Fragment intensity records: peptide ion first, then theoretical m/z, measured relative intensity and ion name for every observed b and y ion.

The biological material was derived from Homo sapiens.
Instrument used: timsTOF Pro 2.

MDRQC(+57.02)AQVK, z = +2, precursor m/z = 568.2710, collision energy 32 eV
246.181 26 y(2)
403.176 100 b(3)
445.277 92 y(4)
531.234 49 b(4)
605.308 81 y(5)
691.265 31 b(5)
762.302 54 b(6)
890.361 74 b(7)
989.429 48 b(8)

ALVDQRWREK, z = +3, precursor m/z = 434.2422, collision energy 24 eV
432.257 12 y(3)
435.235 3 b(7) 2+
451.751 46 y(6) 2+
509.265 48 y(7) 2+
558.799 100 y(8) 2+
615.341 25 y(9) 2+
618.336 15 y(4)

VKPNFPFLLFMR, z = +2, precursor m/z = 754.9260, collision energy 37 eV
228.171 21 b(2)
453.228 46 y(3)
566.312 25 y(4)
586.335 28 b(5)
679.396 56 y(5)
683.388 28 b(6)
826.464 33 y(6)
830.456 33 b(7)
923.517 100 y(7)
943.540 17 b(8)
1070.586 8 y(8)
1184.629 30 y(9)
1203.693 21 b(10)
1281.681 38 y(10)
1334.733 40 b(11)

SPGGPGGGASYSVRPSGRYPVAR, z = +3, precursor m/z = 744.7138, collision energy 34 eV
501.778 100 y(9) 2+
579.828 72 y(10) 2+
833.445 18 y(15) 2+
861.955 68 y(16) 2+
918.977 39 y(18) 2+
996.014 60 y(20) 2+
1024.525 46 y(21) 2+
1230.586 18 b(14)